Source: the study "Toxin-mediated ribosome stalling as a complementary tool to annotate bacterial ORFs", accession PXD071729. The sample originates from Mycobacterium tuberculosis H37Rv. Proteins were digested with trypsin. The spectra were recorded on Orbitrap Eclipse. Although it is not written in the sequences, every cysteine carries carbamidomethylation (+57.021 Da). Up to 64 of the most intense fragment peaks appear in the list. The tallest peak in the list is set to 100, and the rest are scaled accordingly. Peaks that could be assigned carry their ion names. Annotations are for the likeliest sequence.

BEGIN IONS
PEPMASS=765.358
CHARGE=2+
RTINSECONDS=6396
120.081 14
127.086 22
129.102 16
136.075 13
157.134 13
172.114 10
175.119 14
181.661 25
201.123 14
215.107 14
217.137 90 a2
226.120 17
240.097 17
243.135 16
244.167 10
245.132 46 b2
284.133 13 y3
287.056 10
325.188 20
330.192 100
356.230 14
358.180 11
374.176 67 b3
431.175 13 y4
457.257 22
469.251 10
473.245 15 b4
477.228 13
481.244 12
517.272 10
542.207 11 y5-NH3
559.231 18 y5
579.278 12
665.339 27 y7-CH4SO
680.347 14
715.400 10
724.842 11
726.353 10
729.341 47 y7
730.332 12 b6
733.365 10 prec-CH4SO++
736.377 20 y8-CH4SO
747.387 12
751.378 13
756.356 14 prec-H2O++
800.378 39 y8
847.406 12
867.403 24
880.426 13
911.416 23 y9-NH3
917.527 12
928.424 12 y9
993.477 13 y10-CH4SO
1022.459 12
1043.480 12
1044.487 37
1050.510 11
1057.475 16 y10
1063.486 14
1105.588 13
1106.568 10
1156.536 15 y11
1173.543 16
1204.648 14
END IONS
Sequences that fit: {"MLEVEQAGIQM[Oxidation]AGH": "99%"}
Modifications: oxidation on M11 | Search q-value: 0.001 | Protein match: PspA protein (pspA, P9WHP5) | Observed mass: 1528.701 Da | Cleavage: one end was not made by the enzyme | Residues the ladder does not order: M1-L2, G8-I9, A12-H14